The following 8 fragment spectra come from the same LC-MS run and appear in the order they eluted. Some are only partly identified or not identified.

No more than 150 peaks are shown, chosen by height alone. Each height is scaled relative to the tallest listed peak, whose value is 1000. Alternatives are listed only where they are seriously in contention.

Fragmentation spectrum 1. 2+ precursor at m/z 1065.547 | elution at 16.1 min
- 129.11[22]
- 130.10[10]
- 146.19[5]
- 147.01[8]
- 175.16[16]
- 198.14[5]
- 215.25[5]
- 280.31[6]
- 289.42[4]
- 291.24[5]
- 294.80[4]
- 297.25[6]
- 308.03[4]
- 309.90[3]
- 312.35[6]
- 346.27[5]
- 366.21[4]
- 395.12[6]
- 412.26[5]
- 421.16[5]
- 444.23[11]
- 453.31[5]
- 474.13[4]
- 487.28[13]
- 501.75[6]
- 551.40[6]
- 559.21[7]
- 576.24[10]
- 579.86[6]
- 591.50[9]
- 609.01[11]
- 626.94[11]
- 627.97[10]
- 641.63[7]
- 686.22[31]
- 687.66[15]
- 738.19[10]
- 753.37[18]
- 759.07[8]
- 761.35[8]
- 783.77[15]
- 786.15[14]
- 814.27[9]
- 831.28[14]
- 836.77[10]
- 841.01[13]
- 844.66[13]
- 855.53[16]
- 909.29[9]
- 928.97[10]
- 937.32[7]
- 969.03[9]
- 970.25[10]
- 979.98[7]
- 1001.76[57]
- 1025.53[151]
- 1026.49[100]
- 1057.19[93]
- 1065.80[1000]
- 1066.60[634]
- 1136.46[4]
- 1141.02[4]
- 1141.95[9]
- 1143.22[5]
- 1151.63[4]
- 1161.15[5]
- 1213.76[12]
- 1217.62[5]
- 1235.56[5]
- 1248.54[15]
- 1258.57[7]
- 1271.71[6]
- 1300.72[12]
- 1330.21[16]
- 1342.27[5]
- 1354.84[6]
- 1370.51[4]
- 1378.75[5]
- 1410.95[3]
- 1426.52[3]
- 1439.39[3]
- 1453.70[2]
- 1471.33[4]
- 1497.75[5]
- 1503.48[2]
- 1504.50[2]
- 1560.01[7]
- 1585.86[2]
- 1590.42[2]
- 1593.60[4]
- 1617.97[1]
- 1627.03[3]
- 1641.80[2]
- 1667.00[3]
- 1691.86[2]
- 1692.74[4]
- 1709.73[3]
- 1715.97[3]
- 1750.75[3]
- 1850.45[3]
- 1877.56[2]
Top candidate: no peptide assigned
Neutral mass: 2129.079 Da

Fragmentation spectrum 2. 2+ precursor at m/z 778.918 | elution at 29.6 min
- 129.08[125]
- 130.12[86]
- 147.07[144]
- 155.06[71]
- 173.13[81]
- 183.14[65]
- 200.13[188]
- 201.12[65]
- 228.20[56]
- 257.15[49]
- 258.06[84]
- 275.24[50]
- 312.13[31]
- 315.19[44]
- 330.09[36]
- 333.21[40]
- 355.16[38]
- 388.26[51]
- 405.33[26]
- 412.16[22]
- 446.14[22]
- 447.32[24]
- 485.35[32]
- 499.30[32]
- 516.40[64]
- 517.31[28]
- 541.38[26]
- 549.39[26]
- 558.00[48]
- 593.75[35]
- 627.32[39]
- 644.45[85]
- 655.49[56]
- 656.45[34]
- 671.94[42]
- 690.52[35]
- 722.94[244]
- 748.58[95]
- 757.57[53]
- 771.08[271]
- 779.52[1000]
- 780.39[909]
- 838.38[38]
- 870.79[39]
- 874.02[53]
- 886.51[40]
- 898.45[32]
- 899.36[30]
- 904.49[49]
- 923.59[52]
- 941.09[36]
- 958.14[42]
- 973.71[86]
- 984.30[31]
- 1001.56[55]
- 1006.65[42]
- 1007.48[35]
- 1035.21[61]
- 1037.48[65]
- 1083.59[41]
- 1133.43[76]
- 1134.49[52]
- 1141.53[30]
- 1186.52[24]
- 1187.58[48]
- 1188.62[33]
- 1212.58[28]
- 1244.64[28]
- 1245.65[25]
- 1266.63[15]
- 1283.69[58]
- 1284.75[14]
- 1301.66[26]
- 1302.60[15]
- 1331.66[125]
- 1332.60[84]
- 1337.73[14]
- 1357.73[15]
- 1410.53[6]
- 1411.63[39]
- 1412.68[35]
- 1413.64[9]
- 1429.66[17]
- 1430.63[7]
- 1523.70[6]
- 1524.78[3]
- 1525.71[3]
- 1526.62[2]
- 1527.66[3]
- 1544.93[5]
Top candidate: AQIALEEASQQLAGK, good
Cleavages seen: 7 of 14
Neutral mass: 1555.821 Da
Order not fixed by the main ion series: A1-Q2, A4-S9, A13-G14
Identified fragments: 147.07 [y1 +K], 275.24 [y3 +AG], 388.26 [y4 +L], 516.40 [y5 +Q], 644.45 [y6 +Q], 1244.64 [y12], 1357.73 [y13 +I], 200.13 [b2 +AQ], 1410.53 [b14], 129.08 [y1-H2O], 257.15 [y3-H2O], 499.30 [y5-NH3], 627.32 [y6-NH3], 183.14 [b2-NH3], 517.31 [y5 M+1], 1245.65 [y12 M+1]

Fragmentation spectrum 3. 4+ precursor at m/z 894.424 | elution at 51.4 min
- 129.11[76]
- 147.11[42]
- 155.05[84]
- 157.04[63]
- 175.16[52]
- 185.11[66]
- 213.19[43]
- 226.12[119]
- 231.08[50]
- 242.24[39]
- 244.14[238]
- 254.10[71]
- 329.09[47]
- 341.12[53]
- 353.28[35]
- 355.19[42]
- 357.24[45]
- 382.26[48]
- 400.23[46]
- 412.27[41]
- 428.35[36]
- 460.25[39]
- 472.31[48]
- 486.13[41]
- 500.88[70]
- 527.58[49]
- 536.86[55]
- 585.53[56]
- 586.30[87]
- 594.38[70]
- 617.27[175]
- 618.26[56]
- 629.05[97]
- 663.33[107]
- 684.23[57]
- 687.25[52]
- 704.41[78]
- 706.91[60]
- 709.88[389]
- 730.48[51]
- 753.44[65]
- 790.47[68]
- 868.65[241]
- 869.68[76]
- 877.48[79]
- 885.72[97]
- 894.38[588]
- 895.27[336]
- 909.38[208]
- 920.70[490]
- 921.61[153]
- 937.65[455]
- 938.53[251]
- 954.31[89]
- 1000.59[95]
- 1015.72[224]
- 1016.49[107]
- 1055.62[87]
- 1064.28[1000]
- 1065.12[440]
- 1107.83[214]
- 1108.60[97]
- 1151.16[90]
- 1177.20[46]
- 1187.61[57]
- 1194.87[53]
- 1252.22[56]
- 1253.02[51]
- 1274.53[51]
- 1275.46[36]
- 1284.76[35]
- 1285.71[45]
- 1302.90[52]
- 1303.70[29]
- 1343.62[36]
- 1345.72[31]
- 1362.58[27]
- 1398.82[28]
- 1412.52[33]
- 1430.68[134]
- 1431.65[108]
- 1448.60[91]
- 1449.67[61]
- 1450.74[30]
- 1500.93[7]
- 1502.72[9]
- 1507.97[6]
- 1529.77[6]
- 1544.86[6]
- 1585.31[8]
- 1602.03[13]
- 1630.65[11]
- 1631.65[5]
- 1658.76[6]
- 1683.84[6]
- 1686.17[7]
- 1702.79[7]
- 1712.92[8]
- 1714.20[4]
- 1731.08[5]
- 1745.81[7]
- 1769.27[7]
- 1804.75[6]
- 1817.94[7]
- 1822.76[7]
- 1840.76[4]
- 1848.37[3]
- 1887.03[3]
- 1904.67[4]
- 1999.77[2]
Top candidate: SDSHGLSSSLTDSSSPGVGASCRPSSQPIMSQSLPK, good
Neutral mass: 3573.667 Da
Identified fragments: 147.11 [y1 +K], 244.14 [y2 +P], 357.24 [y3 +L], 790.47 [y7], 1000.59 [y9 +PI], 500.88 [y9++], 909.38 [y17++], 937.65 [y18++ +G], 1015.72 [y20++ +GV], 1064.28 [y21++ +P], 709.88 [y21+++], 1107.83 [y22++ +S], 1151.16 [y23++ +S], 1194.87 [y24++ +S], 1252.22 [y25++ +D], 684.23 [b7], 486.13 [b10++ +SSL], 536.86 [b11++ +T], 1187.61 [b12 +D], 594.38 [b12++], 1274.53 [b13 +S], 1448.60 [b15 +SS], 129.11 [y1-H2O], 226.12 [y2-H2O], 1284.76 [y12-H2O], 1285.71 [y12-NH3], 185.11 [b2-H2O], 753.44 [b8-H2O], 629.05 [b13-H2O++], 1343.62 [b14-H2O], 1430.68 [b15-H2O], 175.16 [a2], 1275.46 [b13 M+1], 1431.65 [b15-H2O M+1], 1449.67 [b15 M+1]

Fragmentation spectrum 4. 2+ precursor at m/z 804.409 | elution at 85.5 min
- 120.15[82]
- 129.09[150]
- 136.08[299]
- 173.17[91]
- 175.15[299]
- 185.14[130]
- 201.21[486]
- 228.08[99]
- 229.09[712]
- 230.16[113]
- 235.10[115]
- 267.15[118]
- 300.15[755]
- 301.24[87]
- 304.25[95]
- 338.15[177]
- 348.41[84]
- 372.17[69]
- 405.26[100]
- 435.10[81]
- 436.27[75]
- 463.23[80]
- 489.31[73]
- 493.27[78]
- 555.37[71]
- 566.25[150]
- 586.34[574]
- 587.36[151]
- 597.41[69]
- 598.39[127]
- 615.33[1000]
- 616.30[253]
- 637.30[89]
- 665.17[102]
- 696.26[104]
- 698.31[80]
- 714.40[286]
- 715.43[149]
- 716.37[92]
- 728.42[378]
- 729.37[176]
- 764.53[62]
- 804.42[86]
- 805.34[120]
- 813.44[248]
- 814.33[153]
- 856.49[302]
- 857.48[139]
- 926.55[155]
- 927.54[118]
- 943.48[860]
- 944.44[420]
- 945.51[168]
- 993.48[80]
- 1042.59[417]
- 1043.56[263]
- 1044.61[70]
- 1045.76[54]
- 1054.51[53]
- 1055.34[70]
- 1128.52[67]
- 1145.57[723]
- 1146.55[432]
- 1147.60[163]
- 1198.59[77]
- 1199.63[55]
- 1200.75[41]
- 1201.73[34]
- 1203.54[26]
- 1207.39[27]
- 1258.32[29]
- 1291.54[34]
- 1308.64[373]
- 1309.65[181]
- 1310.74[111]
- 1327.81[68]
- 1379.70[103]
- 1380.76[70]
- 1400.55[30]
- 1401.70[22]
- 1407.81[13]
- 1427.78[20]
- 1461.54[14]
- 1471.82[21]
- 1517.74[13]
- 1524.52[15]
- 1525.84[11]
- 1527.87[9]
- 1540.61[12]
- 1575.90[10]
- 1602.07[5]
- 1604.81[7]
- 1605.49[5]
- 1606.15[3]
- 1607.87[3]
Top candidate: DLAYCVSQLPLTER, good
Neutral mass: 1606.803 Da
Identified fragments: 175.15 [y1 +R], 304.25 [y2 +E], 405.26 [y3 +T], 615.33 [y5 +PL], 728.42 [y6 +L], 856.49 [y7 +Q], 943.48 [y8 +S], 1042.59 [y9 +V], 1145.57 [y10 +C], 1308.64 [y11 +Y], 1379.70 [y12 +A], 229.09 [b2 +DL], 300.15 [b3 +A], 463.23 [b4 +Y], 566.25 [b5 +C], 665.17 [b6 +V], 993.48 [b9 +SQL], 1203.54 [b11 +PL], 597.41 [y5-H2O], 598.39 [y5-NH3], 926.55 [y8-NH3], 1128.52 [y10-NH3], 1291.54 [y11-NH3], 201.21 [a2], 637.30 [a6], 136.08 [imm Y], 616.30 [y5 M+1], 729.37 [y6 M+1], 857.48 [y7 M+1], 927.54 [y8-NH3 M+1], 944.44 [y8 M+1], 1043.56 [y9 M+1], 1146.55 [y10 M+1], 1309.65 [y11 M+1], 1380.76 [y12 M+1]

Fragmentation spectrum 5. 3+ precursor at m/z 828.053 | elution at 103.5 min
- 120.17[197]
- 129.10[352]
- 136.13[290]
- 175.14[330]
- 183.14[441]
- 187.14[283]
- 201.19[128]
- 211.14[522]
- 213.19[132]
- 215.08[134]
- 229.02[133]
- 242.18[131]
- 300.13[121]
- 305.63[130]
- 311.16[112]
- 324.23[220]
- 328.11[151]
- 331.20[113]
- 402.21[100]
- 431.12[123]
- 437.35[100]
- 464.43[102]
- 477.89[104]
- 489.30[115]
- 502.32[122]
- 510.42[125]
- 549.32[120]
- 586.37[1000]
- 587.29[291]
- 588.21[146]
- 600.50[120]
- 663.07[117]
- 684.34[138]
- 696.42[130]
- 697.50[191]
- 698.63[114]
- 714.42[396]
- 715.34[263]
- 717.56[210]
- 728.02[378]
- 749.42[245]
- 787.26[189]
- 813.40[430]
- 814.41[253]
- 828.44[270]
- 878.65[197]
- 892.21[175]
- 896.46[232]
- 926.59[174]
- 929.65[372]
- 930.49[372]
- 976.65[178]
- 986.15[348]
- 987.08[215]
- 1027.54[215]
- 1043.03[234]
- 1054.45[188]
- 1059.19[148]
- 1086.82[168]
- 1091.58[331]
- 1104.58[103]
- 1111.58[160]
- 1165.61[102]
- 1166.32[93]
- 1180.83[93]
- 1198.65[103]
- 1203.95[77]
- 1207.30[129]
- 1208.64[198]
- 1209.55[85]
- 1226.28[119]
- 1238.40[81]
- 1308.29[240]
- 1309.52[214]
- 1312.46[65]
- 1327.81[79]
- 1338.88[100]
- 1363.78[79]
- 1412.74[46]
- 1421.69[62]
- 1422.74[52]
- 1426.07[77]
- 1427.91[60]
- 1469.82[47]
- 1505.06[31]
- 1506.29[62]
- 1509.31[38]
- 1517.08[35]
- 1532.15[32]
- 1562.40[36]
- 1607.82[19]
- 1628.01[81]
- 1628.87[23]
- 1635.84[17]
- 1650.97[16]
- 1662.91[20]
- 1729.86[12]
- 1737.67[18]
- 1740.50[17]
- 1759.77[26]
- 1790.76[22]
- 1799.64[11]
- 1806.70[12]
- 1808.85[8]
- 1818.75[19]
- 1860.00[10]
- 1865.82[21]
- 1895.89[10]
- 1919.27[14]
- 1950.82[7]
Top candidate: no confident match
Neutral mass: 2481.137 Da

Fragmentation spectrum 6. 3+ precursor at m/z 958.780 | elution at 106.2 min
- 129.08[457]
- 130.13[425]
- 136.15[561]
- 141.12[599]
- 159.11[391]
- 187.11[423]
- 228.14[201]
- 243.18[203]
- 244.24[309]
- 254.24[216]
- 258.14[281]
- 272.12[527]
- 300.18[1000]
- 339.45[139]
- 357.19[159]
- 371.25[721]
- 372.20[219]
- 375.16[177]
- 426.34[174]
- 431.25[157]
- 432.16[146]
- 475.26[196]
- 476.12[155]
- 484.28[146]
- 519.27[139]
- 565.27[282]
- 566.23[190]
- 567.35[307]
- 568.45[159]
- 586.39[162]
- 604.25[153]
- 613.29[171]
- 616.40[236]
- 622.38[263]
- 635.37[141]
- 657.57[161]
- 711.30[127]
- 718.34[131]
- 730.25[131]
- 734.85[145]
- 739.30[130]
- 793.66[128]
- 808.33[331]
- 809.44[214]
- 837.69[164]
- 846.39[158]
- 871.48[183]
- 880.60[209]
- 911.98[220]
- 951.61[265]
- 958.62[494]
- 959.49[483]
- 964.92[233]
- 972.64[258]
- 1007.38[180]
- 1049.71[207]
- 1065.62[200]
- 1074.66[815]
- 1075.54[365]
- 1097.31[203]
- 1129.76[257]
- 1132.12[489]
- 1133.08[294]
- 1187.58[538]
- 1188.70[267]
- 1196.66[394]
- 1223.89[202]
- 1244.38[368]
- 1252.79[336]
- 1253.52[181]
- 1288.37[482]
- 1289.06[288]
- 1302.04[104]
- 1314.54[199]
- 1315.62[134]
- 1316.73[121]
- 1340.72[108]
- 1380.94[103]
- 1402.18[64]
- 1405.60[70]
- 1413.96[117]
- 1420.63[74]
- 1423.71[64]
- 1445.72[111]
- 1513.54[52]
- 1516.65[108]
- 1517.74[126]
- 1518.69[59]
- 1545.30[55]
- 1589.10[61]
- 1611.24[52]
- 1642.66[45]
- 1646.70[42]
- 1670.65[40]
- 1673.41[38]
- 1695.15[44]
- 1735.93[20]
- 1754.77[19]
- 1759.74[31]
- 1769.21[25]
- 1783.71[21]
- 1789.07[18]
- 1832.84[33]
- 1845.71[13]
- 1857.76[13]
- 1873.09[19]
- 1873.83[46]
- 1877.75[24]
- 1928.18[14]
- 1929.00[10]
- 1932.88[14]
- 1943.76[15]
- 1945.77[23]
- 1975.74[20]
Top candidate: LWALQDGFANLECVNDNYWFGRDK, good
Neutral mass: 2873.318 Da
Identified fragments: 475.26 [y4], 622.38 [y5 +F], 808.33 [y6 +W], 1314.54 [y10], 1516.65 [y12 +CV], 1943.76 [y16], 972.64 [y16++], 1074.66 [y18++ +GF], 1132.12 [y19++ +D], 1252.79 [y21++ +LQ], 1288.37 [y22++ +A], 1380.94 [y23++ +W], 300.18 [b2 +LW], 371.25 [b3 +A], 484.28 [b4 +L], 129.08 [y1-H2O], 604.25 [y5-H2O], 1065.62 [y18-H2O++], 1340.72 [b12-H2O], 272.12 [a2], 136.15 [imm Y], 159.11 [imm W], 372.20 [b3 M+1], 809.44 [y6 M+1], 1315.62 [y10 M+1], 1517.74 [y12 M+1]

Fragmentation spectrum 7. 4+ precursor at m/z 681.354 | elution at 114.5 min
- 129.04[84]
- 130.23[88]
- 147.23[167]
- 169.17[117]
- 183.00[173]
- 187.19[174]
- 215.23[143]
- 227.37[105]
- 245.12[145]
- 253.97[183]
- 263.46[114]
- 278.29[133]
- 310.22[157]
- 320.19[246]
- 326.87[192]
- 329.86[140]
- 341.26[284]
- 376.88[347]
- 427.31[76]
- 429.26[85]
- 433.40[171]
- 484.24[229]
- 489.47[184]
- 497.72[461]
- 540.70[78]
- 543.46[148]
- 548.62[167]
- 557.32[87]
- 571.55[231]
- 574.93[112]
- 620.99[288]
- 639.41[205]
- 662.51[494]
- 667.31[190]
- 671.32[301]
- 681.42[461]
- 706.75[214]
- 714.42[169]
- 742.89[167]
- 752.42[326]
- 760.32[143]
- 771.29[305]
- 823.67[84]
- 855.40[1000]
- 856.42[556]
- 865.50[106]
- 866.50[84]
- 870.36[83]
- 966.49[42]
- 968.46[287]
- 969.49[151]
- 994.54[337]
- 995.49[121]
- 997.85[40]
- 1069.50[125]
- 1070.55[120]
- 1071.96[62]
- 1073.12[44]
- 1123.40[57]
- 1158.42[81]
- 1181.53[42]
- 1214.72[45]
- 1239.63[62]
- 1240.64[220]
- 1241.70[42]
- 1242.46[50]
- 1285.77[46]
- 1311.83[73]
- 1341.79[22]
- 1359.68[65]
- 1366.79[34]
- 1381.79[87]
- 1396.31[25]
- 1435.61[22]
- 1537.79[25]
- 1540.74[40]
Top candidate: no reliable match
Neutral mass: 2721.387 Da

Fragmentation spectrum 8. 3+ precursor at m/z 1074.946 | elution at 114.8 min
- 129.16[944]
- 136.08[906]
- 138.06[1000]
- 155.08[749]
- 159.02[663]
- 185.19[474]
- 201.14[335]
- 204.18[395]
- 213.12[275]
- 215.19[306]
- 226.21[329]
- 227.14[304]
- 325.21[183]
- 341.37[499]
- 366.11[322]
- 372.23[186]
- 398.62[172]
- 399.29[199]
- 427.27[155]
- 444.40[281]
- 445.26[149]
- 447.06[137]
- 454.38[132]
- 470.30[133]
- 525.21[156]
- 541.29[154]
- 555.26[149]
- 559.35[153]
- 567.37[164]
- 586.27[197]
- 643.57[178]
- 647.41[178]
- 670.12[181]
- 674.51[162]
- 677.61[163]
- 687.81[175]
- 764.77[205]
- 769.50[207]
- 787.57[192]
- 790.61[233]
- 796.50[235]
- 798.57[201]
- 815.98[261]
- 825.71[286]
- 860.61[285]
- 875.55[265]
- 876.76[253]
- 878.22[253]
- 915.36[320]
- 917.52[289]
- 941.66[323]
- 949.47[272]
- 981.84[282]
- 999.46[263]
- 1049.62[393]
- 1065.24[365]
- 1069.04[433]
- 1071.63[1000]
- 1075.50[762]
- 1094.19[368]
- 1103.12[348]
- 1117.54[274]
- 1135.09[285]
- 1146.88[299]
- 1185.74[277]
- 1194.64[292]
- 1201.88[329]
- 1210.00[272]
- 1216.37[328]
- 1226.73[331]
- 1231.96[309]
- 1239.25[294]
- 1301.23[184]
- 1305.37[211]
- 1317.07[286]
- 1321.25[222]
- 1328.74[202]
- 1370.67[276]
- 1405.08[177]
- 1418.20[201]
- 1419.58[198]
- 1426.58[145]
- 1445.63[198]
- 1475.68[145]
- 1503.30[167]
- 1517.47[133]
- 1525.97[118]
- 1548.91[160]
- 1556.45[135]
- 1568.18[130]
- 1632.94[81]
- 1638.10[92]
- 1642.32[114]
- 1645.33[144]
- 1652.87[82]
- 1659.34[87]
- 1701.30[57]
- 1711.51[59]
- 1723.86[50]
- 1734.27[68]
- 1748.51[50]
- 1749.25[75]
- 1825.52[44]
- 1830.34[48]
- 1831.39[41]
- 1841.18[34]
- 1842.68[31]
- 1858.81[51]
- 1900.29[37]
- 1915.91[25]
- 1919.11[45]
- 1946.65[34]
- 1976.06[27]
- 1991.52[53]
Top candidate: no reliable match
Neutral mass: 3221.816 Da

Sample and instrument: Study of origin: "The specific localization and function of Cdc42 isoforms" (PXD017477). Material from Homo sapiens was analysed. The study asks whether the two splice isoforms of CDC42, the ubiquitous (CDC42u) and the brain isoform (CDC42b), bind different partners. GFP-tagged constitutively active forms of each isoform, and a GFP-only control, were expressed in HEK cells and pulled down with GFP-Trap beads. Co-precipitated proteins were identified by LC-MS/MS with 4 replicates per condition. Recorded for this sample: strain: HEK; material: cell lysate; extract: GFP-Trap immunoprecipitation, on-bead trypsin/LysC digest; time: 2 days after transfection. Proteins were proteolysed with trypsin. Peptides were fragmented with HCD and the spectra were recorded on Orbitrap Fusion. Fragment masses are of low resolution, good to about 0.5 m/z.